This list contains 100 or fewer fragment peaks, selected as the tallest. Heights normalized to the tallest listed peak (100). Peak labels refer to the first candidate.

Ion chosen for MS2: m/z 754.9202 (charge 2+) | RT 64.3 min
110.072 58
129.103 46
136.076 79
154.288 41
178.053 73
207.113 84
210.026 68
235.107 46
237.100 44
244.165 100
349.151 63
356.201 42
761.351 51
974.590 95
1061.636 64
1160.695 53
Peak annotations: 244.17: y2, 974.59: y8, 1061.64: y9, 1160.70: y10, 235.11: b2, 349.15: b3, 129.10: y1-H2O, 207.11: a2, 110.07: imm(H), 136.08: imm(Y)
Interpretation: AYNVSPNLLRHPK
Certainty: good
Precursor mass error: -0.1 ppm | Matched intensity: 68% | Backbone bonds with an ion: 5 of 12 | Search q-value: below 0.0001 | Protein's organism: Leishmania tarentolae

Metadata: Species listed for the study: Leishmania tarentolae and Trypanosoma cruzi cruzi. The digest was prepared with trypsin. The fragmentation method was HCD, and the measurements were made on Q Exactive.